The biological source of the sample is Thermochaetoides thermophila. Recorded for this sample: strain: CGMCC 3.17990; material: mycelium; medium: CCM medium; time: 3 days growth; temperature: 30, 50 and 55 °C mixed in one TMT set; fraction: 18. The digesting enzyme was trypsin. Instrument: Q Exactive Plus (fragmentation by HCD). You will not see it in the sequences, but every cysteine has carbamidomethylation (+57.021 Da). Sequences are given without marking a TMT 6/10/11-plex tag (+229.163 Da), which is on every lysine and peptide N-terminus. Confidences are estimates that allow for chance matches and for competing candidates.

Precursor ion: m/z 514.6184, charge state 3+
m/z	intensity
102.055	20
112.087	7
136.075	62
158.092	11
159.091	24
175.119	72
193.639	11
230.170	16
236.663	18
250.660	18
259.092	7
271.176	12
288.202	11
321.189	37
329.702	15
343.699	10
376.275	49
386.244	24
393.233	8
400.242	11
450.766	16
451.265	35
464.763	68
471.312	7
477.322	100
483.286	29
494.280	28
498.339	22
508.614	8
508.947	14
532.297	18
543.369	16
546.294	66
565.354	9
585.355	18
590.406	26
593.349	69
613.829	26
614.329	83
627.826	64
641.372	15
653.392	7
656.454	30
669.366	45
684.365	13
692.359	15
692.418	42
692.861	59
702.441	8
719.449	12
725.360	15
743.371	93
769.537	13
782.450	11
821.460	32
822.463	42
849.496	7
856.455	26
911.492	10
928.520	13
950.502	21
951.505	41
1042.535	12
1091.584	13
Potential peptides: {"RNWLEYYIR": 0.99}
Theoretical neutral mass: 1540.8353 Da | Error: -1.3 ppm | Share of listed intensity explained: 51% | Bonds covered: 8 of 8 | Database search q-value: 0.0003 | Protein match: Putative chaperone binding protein (CTHT_0043630, G0S8W2) | Organism: Chaetomium thermophilum | Observed mass: 1540.833 Da | Order not shown by the fragments: none
Fragment ions: 102.06 is immonium E | 112.09 is immonium R-17 | 136.08 is immonium Y | 158.09 is y1-17 | 159.09 is immonium W | 175.12 is y1 | 193.64 is b1(2+) | 230.17 is tag ion | 250.66 is b2(2+) | 271.18 is y2-17 | 288.20 is y2 | 343.70 is b3(2+) | 400.24 is b4(2+) | 451.27 is y3 | 464.76 is b5(2+) | 483.29 is b2-17 | 508.61 is prec-18(3+) | 508.95 is prec-17(3+) | 546.29 is b6(2+) | 614.33 is y4 | 627.83 is b7(2+) | 669.37 is b3-17 | 684.37 is b8(2+) | 725.36 is y5-18 | 743.37 is y5 | 782.45 is b4-17 | 856.46 is y6 | 911.49 is b5-17 | 928.52 is b5 | 1042.54 is y7 | 1091.58 is b6
Another precursor seems to contribute: YTVVEELTK [z=3] - 376.28 is y1 | 477.32 is y2 | 494.28 is b2 | 590.41 is y3 | 593.35 is b3 | 692.42 is b4 | 719.45 is y4 | 821.46 is b5 | 950.50 is b6